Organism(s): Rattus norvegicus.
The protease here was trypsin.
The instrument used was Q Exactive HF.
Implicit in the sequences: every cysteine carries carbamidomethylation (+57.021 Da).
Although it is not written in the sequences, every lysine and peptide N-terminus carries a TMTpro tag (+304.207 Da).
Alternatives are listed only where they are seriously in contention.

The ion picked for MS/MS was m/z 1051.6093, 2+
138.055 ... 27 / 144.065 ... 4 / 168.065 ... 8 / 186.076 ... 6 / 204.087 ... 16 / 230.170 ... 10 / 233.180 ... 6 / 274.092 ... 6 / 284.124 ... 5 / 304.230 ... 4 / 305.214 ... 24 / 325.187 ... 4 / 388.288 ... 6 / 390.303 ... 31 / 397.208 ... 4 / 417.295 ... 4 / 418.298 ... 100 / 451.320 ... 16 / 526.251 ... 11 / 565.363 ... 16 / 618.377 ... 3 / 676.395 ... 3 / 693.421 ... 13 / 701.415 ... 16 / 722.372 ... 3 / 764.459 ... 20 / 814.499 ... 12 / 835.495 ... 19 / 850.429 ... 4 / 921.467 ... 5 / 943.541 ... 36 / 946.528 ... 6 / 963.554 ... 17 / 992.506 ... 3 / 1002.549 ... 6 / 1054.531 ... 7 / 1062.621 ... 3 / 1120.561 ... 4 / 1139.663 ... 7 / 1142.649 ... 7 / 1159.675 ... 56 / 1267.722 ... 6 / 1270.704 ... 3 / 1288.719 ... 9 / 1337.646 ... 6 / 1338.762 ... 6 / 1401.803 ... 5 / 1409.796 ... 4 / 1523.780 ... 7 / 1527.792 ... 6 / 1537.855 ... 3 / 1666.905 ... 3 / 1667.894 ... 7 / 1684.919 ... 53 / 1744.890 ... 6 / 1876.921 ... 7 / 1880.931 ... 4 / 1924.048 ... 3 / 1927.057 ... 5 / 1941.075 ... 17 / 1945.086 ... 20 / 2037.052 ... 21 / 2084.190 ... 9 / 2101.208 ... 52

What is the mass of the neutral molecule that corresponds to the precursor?
2101.204 Da [(m/z − 1.00728) × 2].

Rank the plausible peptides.
LPGELEPVQAAQNK (confidence 99%)

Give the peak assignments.
451.320 is y1; 565.363 is y2; 693.421 is y3; 764.459 is y4; 835.495 is y5; 963.554 is y6; 1062.621 is y7; 1159.675 is y8; 1288.719 is y9; 1401.803 is y10; 1684.919 is y13; 418.298 is b1; 701.415 is b4; 814.499 is b5; 943.541 is b6; 1139.663 is b8; 1267.722 is b9; 1338.762 is b10; 1409.796 is b11; 1537.855 is b12; 676.395 is y3-NH3; 946.528 is y6-NH3; 1142.649 is y8-NH3; 1270.704 is y9-H2O; 1666.905 is y13-H2O; 1667.894 is y13-NH3; 390.303 is a1; 284.124 is internal PGE; 325.187 is internal PVQ; 397.208 is internal PGEL; 526.251 is internal PGELE; 305.214 is intact tag

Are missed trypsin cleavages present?
None present.

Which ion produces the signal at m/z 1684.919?
Ion: y13. m/z: 1684.919. Corresponds to the last 13 residues (PGELEPVQAAQNK), charge 1+.

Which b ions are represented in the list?
b1, b4, b5, b6, b8, b9, b10, b11 and b12.